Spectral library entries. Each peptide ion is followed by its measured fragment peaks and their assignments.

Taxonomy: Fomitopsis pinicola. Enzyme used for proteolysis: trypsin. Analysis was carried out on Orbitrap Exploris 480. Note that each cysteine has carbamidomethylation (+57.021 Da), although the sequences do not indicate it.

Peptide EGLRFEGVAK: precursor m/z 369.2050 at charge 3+
120.081 100 immonium F
129.102 66 y1-H2O
129.114 6 immonium R
130.050 9
130.086 24 y1-NH3
136.076 8
141.066 4
143.118 5
147.113 38 y1
149.045 4
157.098 11 int GV
167.056 7
169.061 5 b2-H2O
175.119 4
183.113 4
185.104 11
200.140 9 y2-H2O
201.124 4 y2-NH3
207.113 5
218.150 52 y2
219.627 16 b4-H2O++
226.550 50
240.134 3
249.125 8 int FE-CO
252.939 10
253.167 4
254.152 6
268.129 4
270.949 18
275.061 5
275.897 3
277.119 6 int FE
292.930 6
299.063 7
327.078 16
340.265 3
346.892 7
350.892 6
364.941 4
374.239 28 y4
403.730 10 y7++
406.698 3
410.252 9
433.219 4 int RFE
438.245 81 b4-H2O
485.273 12 y5-H2O
488.783 5 y9++
503.280 4 y5
557.317 19
585.313 27 b5-H2O
614.332 3
650.351 5 y6
660.346 6
714.351 4 b6-H2O
771.378 10 b7-H2O
837.543 3
957.798 3
Confidence in the match: 99%

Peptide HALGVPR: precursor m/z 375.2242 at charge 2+
120.081 68
129.102 31
130.087 9
131.082 29
136.075 32
143.118 79
147.113 23
158.092 22 y1-NH3
159.077 30
171.076 7
171.113 38
171.151 6
173.129 11
175.119 98 y1
177.103 22
185.942 7
187.071 100
200.140 25
201.123 10
205.082 17
209.104 7 b2
215.140 11
223.018 21
226.119 7
226.542 75
226.573 15
228.135 10
245.124 9
246.154 8
249.128 7
252.111 13
255.145 11 y2-NH3
266.656 7
272.173 18 y2
287.007 8
289.007 8
293.066 8
329.041 20
330.033 9
356.892 11
357.068 15
357.227 12
359.066 11
365.686 8
379.175 9
409.228 16
428.264 26 y4
490.228 15
492.262 26
522.318 21
527.335 21
535.305 7
591.326 18
612.384 11 y6
637.324 9
Confidence in the match: 95%

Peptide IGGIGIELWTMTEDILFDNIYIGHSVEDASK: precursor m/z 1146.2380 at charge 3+
120.081 10 immonium F
136.076 9 immonium Y
143.118 24 a2
159.092 15 immonium W
171.113 14 b2
200.139 10 a3
226.540 100
226.571 33
228.135 39 b3
234.145 11 y2
285.156 22 int GGIG
296.198 9
300.157 10 int GIE
305.183 16 y3
313.223 30 a4
334.145 8 int TMT
341.220 12 b4
346.123 9 int TED
353.217 8
370.246 30 a5
398.240 27 b5
413.242 11 int IGIE
420.204 8 y4
470.265 7
483.332 19
499.287 10
508.287 9
527.281 12
603.296 7 y11++
612.372 9 a7
622.354 11 b7-H2O
640.364 14 b7
725.451 8
735.337 24 y7
797.406 8
872.423 16 y8
877.375 10
929.432 76 y9
930.447 25
939.534 9 b9
961.474 7
972.433 9
1042.521 33 y10
1126.512 9
1134.544 8
1199.575 13
1200.052 7
1200.593 8
1205.579 45 y11
1206.567 26
1249.573 12 y22++
1250.114 10
1256.596 9
1318.675 9 y12
1334.150 8
1334.626 10
1390.662 8 y24-NH3++
1432.700 15 y13
1455.701 9
1547.729 19 y14
1694.826 29 y15
1695.794 26
1807.874 17 y16
1808.891 23 y16 isotope
Confidence in the match: 98%